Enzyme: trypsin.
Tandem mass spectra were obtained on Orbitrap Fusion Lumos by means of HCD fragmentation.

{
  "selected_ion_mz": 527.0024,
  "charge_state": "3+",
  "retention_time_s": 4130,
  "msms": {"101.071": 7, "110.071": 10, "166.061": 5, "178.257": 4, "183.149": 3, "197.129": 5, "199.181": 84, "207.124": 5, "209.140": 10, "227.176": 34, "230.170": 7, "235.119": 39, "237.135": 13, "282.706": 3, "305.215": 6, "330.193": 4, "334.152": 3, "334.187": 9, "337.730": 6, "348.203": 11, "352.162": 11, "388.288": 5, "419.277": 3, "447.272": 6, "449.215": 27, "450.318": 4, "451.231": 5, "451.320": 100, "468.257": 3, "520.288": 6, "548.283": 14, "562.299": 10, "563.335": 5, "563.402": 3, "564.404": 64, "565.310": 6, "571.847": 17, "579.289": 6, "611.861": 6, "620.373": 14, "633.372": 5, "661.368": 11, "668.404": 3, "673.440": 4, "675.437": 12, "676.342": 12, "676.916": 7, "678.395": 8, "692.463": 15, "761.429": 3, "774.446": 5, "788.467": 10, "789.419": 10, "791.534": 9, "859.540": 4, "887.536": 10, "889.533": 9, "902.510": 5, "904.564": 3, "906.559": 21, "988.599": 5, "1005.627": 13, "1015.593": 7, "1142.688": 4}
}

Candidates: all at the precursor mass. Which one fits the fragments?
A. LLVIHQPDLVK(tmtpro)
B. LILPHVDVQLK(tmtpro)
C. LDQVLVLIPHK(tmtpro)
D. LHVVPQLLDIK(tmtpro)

Pick B, LILPHVDVQLK(tmtpro). Matched b and y ions stand at 3 for A, 16 for B, 2 for C and 4 for D.

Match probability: 0.99
Fragment annotation:
y1 451.32
a2 199.18
y2 564.40
internal PH 235.12
b2 227.18
internal PHVD 449.22
y5 906.56
y7^2 571.85
y3 692.46
y8^2 620.37
internal PHVDV 548.28
y6 1005.63
internal HV 237.14
internal PHVDVQ 676.34
y3-NH3 675.44
internal LPH 348.20
internal HVD 352.16
internal HV-CO 209.14
immonium H 110.07
b8 887.54
b7 788.47
y4 791.53
internal PHV 334.19
y5-NH3 889.53
immonium Q 101.07
b9 1015.59
y9^2 676.92
cleaved tag 305.22
y8-NH3^2 611.86
internal LPHV 447.27
internal PH-CO 207.12
y6-NH3 988.60
y7-NH3^2 563.34
internal HVDV 451.23
y7 1142.69
b6 673.44
a8 859.54
y9-NH3^2 668.40
y2^2 282.71